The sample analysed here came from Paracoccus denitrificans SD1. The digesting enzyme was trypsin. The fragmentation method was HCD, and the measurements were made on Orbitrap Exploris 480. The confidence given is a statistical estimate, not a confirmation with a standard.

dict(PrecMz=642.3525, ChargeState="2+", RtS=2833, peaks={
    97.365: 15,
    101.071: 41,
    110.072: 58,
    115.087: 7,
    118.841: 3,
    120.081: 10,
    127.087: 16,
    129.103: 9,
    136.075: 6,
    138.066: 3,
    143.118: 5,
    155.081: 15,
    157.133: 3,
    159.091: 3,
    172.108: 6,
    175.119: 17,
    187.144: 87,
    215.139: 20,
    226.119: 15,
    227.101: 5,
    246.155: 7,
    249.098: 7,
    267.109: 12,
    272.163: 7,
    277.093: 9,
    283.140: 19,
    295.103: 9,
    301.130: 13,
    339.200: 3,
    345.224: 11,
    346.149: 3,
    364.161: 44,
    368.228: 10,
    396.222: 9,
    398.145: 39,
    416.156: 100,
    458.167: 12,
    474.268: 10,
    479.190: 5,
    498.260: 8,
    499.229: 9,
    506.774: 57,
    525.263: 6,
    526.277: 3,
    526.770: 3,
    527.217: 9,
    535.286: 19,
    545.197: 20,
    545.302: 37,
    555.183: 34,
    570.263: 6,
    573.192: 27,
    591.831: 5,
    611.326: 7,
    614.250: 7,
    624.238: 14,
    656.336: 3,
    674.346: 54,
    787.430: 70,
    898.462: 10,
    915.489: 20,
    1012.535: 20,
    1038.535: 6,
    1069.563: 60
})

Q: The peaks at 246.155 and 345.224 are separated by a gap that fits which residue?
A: Between the peaks lies a gap of 99.069, matching valine (V), for which the residue mass is 99.068.

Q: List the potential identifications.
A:
1. TLGPQLEAEVAR	0.99

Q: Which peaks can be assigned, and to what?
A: imm. Q at 101.07 | int. GP-CO at 127.09 | int. GP at 155.08 | y1+ at 175.12 | a2+ at 187.14 | b2+ at 215.14 | int. PQ at 226.12 | y2+ at 246.16 | b3+ at 272.16 | int. GPQ at 283.14 | int. PQL at 339.20 | y3+ at 345.22 | int. LGPQ at 396.22 | y4+ at 474.27 | y9-NH3++ at 498.26 | y9++ at 506.77 | y10-H2O++ at 526.28 | y10-NH3++ at 526.77 | y10++ at 535.29 | y5+ at 545.30 | y11++ at 591.83 | y6-H2O+ at 656.34 | y6+ at 674.35 | y7+ at 787.43 | y8-NH3+ at 898.46 | y8+ at 915.49 | y9+ at 1012.54 | b10+ at 1038.54 | y10+ at 1069.56

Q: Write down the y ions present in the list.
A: y1, y2, y3, y4, y5, y6, y7, y8, y9, y10 and y11.

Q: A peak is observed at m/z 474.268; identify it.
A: The annotation at m/z 474.268 is y4+, which stands for the last 4 residues (EVAR), charge 1+.

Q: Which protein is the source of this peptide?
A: Thioredoxin domain (Pden_2371, A1B4L7), residues 52 to 63.

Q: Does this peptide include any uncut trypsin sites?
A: Missed sites: 0.